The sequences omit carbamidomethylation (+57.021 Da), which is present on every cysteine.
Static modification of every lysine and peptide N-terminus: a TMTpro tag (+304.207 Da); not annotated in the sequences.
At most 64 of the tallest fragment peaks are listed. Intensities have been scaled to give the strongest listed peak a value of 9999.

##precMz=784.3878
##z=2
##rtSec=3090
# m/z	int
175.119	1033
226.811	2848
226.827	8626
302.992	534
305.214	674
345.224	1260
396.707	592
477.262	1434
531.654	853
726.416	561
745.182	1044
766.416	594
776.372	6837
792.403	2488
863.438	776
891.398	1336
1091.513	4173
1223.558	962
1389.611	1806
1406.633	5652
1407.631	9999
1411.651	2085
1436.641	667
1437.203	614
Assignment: GDSLDACAELGR
Reliability: very high
Could also be: none found
PTMs: only the fixed ones
Calculated mass: 1566.7633 Da
Interpreted peaks: y1 (175.12), cleaved tag (305.21), y3 (345.22), b2 (477.26), y7 (776.37), b5 (792.40), b6 (863.44), y8 (891.40), y10 (1091.51), b9 (1223.56)

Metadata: Digestion: trypsin. Measurements were performed with Orbitrap Fusion Lumos as the instrument.